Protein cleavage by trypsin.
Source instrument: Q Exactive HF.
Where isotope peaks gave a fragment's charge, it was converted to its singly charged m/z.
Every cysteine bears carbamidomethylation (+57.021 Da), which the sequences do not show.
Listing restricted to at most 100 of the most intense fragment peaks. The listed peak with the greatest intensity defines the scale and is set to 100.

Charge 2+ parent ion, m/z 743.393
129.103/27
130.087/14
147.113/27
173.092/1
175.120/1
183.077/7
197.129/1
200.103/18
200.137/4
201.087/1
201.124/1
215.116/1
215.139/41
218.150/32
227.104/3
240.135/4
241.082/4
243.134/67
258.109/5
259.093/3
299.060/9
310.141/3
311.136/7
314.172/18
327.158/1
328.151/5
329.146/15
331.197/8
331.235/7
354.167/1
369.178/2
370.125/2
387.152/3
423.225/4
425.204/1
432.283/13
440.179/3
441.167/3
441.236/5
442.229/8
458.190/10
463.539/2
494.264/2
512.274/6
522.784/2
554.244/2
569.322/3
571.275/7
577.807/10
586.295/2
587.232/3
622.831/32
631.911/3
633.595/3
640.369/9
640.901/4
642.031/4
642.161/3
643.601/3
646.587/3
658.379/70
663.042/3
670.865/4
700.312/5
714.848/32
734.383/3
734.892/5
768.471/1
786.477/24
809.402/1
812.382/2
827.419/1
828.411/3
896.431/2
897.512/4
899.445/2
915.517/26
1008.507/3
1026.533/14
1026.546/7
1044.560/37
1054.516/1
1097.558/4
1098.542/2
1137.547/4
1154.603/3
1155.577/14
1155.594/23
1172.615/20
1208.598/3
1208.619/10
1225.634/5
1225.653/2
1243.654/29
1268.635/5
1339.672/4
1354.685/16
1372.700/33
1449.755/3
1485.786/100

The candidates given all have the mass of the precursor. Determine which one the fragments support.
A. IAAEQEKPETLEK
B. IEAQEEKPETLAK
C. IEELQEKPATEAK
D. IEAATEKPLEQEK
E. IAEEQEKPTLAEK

B (IEAQEEKPETLAK). Matches among the b and y ions: 4 for A, 21 for B, 7 for C, 7 for D and 11 for E.

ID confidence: confident
Peak assignments:
y1-H2O: 129.10
y1-NH3: 130.09
y1: 147.11
int. EA-CO: 173.09
int. EA-H2O: 183.08
int. AQ: 200.10
int. EA: 201.09
y2-NH3: 201.12
a2: 215.14
y2: 218.15
int. PE: 227.10
int. EE-H2O: 241.08
b2: 243.13
int. QE: 258.11
int. EE: 259.09
int. PET-H2O: 310.14
int. EAQ-H2O: 311.14
b3: 314.17
int. PET: 328.15
int. EAQ: 329.15
y3: 331.24
int. QEE: 387.15
b4-NH3: 425.20
y4: 432.28
int. PETL: 441.24
b4: 442.23
int. EAQE: 458.19
int. PETLA: 512.27
y9++: 522.78
b5-NH3: 554.24
b5: 571.28
y10-H2O++: 577.81
y6-H2O: 640.37
y6: 658.38
b6: 700.31
precursor-H2O++: 734.38
y7: 786.48
b7: 828.41
y8-H2O: 897.51
y8: 915.52
y9-H2O: 1026.55
y9: 1044.56
b9: 1054.52
b10-H2O: 1137.55
y10-H2O: 1154.60
y10-NH3: 1155.59
y10: 1172.62
y11-H2O: 1225.63
y11: 1243.65
b11: 1268.64
b12: 1339.67
y12-H2O: 1354.69
y12: 1372.70
precursor: 1485.79